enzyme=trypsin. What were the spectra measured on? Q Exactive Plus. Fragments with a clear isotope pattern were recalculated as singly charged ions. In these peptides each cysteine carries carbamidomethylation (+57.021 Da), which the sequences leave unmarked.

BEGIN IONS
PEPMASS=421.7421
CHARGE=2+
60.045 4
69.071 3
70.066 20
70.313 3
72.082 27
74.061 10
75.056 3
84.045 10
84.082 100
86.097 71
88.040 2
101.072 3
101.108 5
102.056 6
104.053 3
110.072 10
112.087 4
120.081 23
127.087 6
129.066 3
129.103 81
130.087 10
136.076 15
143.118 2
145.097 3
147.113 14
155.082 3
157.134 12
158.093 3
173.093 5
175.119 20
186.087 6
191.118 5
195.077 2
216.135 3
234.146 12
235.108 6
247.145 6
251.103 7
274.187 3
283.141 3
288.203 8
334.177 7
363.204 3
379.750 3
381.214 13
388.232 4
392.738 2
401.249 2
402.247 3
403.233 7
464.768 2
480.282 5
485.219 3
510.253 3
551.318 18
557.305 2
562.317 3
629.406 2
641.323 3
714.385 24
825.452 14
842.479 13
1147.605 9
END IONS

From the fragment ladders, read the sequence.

The uncharged mass of the precursor at m/z 421.7421 (2+) is 841.470 Da.

y-ion series, C-terminus onward, starting at 19.018 (water plus a proton):
y1 147.113: +128.095 = K
y2 234.146: +87.033 = S
y3 381.214: +147.068 = F
y4 480.282: +99.068 = V
y5 551.318: +71.036 = A
y6 714.385: +163.067 = Y
Between the last y ion and the whole peptide (MH+): 128.09 = K

With a calculated mass of 841.470 Da, KYAVFSK is the matched peptide.

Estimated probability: 99%
Annotated peaks: 60.045 = immonium S; 72.082 = immonium V; 84.082 = immonium K-NH3; 101.108 = a1; 120.081 = immonium F; 129.103 = y1-H2O; 130.087 = y1-NH3; 136.076 = immonium Y; 147.113 = y1; 216.135 = y2-H2O; 234.146 = y2; 334.177 = YAV internal; 363.204 = b3; 381.214 = y3; 480.282 = y4; 551.318 = y5; 714.385 = y6; 842.479 = p